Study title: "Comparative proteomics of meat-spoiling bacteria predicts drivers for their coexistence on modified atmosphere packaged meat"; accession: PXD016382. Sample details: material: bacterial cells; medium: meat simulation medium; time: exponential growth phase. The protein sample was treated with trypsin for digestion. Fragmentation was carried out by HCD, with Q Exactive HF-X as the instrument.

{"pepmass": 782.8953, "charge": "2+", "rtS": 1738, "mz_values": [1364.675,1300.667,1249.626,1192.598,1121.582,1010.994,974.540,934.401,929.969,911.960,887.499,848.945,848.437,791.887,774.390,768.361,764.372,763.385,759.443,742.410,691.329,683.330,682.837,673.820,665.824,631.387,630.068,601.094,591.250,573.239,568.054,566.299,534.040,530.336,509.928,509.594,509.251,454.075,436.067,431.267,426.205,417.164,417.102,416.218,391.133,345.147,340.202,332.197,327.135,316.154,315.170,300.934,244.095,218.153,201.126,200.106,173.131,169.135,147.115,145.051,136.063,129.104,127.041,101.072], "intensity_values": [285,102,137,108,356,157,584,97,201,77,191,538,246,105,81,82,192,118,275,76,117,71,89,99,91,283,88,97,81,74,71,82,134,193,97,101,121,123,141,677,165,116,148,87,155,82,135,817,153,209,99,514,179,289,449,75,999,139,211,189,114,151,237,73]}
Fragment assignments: {"y1": 147.115, "y2": 218.153, "y3": 332.197, "y4": 431.267, "y5": 530.336, "y6": 631.387, "y7": 759.443, "y8": 887.499, "y9": 974.540, "y10": 1121.582, "y11": 1192.598, "y12": 1249.626, "y13": 1364.675, "y13^2": 682.837, "b2": 201.126, "b3": 316.154, "b6": 591.250, "b9": 934.401, "y1-H2O": 129.104, "y3-NH3": 315.170, "y7-NH3": 742.410, "y13-CH4SO": 1300.667, "y13-H2O^2": 673.820, "b5-H2O": 426.205, "b6-H2O": 573.239, "a2": 173.131, "precursor-NH3^2": 774.390, "int. DGA": 244.095, "int. DGAM[+15.9949]": 391.133, "Q immonium": 101.072}
ID: TVDGAM[+15.9949]SQQTVVNAK (confidence 99%)
Modifications: oxidation on M6
Chemical formula: C63H109N19O25S
Monoisotopic mass: 1563.7563 Da
Intensity explained: 60%
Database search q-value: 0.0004
Residues whose order the peaks leave open: T1-V2